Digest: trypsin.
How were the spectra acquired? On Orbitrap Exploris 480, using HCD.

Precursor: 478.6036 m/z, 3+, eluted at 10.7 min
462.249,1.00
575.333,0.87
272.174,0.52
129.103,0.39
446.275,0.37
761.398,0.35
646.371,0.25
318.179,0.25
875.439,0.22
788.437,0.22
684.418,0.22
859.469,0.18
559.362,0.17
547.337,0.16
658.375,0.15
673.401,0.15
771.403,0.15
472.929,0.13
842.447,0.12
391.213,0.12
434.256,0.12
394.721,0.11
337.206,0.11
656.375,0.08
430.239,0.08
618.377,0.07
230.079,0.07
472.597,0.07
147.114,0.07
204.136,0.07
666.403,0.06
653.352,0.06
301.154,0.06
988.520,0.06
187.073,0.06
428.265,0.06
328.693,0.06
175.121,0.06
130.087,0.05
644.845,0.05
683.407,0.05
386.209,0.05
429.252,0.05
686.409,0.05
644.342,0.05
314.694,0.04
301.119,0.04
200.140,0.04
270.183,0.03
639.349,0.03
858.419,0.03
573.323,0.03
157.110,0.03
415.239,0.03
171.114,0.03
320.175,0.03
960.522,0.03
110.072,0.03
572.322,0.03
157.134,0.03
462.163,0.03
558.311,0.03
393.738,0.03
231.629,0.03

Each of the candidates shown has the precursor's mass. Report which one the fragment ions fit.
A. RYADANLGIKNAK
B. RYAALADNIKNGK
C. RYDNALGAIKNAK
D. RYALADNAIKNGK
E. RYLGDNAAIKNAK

B, RYAALADNIKNGK. Matched b and y fragment ions: 5 for A, 22 for B, 4 for C, 14 for D and 4 for E.

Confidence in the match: confident, 99%
Peak identities: 147.114 y1; 204.136 y2; 318.179 y3; 446.275 y4; 559.362 y5; 673.401 y6; 337.206 y6++; 788.437 y7; 394.721 y7++; 859.469 y8; 430.239 y8++; 639.349 y12++; 320.175 b2; 391.213 b3; 462.249 b4; 231.629 b4++; 575.333 b5; 646.371 b6; 761.398 b7; 875.439 b8; 988.520 b9; 644.342 b12++; 129.103 y1-H2O; 130.087 y1-NH3; 301.154 y3-NH3; 428.265 y4-H2O; 429.252 y4-NH3; 656.375 y6-NH3; 328.693 y6-NH3++; 771.403 y7-NH3; 386.209 y7-NH3++; 842.447 y8-NH3; 558.311 b5-NH3; 858.419 b8-NH3; 434.256 a4; 547.337 a5; 618.377 a6; 472.597 p-H2O+++; 472.929 p-NH3+++; 187.073 int. AD; 230.079 int. DN; 301.119 int. ADN; 644.845 b12++ M+1